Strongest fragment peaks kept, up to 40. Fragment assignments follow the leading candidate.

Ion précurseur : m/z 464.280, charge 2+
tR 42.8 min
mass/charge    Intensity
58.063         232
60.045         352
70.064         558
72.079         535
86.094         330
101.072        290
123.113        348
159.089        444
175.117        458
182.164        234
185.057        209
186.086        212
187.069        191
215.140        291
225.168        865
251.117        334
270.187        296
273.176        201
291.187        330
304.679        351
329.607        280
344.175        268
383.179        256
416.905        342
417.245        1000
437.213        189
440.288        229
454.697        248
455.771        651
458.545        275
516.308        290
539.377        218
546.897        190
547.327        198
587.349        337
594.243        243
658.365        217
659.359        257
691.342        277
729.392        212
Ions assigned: {"y1 +R": 175.117, "y5": 658.365, "b2 +RI": 270.187, "y2-NH3": 344.175, "prec-NH3²⁺": 455.771, "imm P": 70.064, "imm V": 72.079, "imm L/I": 86.094, "imm W": 159.089}
Potential peptides:
1. RIPTVWR (low)
Neutral mass: 926.545 Da

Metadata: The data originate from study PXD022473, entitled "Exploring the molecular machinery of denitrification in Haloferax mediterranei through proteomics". Sample organism: Haloferax mediterranei ATCC 33500. Sample conditions: strain: R-4 (ATCC 33500); material: membrane fraction (detergent micelles); genotype: wild type; treatment: anaerobic with 50 mM nitrate (denitrifying); time: 6 days anaerobic incubation; medium: 20% salt water with 0.5% yeast extract; extract: Triton X-100 solubilised membrane proteins; method: reversed-phase peptide LC, positive ESI QTOF, Auto MS/MS. Enzyme: trypsin. Fragmentation was carried out by CID.